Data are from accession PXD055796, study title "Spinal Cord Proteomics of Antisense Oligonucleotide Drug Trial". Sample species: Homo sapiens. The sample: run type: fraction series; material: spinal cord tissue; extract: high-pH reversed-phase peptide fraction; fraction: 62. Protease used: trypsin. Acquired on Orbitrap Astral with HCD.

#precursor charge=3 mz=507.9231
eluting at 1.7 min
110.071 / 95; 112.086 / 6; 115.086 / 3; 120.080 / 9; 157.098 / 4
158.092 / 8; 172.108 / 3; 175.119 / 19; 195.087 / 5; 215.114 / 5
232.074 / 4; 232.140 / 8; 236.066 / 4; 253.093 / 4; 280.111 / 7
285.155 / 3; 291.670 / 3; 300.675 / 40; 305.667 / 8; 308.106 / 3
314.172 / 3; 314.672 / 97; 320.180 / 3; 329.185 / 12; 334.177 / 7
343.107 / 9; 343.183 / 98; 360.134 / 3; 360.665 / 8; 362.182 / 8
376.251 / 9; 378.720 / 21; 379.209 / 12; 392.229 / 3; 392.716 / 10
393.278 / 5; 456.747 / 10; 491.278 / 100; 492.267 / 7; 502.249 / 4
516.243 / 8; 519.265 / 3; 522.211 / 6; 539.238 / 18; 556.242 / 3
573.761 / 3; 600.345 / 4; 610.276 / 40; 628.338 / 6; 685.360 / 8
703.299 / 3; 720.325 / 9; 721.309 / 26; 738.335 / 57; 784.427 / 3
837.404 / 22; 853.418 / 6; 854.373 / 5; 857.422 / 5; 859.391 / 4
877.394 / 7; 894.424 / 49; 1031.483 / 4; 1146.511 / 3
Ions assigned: y1 (175.119) | y2 (232.140) | y3 (379.209) | y4 (539.238) | y5 (610.276) | y6 (738.335) | y7 (837.404) | y8 (894.424) | y9 (1031.483) | y9++ (516.243) | y10 (1146.511) | y10++ (573.761) | b1 (376.251) | b2 (491.278) | b3 (628.338) | b3++ (314.672) | b4 (685.360) | b4++ (343.183) | b5 (784.427) | b5++ (392.716) | b6++ (456.747) | b7++ (492.267) | y1-NH3 (158.092) | y2-NH3 (215.114) | y3-NH3 (362.182) | y4-NH3 (522.211) | y6-NH3 (721.309) | y8-NH3 (877.394) | b3-H2O++ (305.667) | b4-H2O++ (334.177) | a3 (600.345) | precursor-NH3+++ (502.249) | int GV (157.098) | int HG (195.087) | int AC[Carbamidomethyl] (232.074) | int DH (253.093) | int C[Carbamidomethyl]F-CO (280.111) | int GVQ (285.155) | int C[Carbamidomethyl]F (308.106) | int QAC[Carbamidomethyl] (360.134) | H immonium (110.071) | R-NH3 immonium (112.086) | F immonium (120.080)
Sequence: [TMTpro]-ADHGVQAC[Carbamidomethyl]FGR, probability 99%
Intensity explained: 84%
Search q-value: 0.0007
Source protein: Guanine nucleotide-binding protein G(i) subunit alpha-2 (GNAI2, P04899)
Protein positions: 133-143
Precursor neutral mass: 1520.747 Da
Cleavage: one end was not made by the enzyme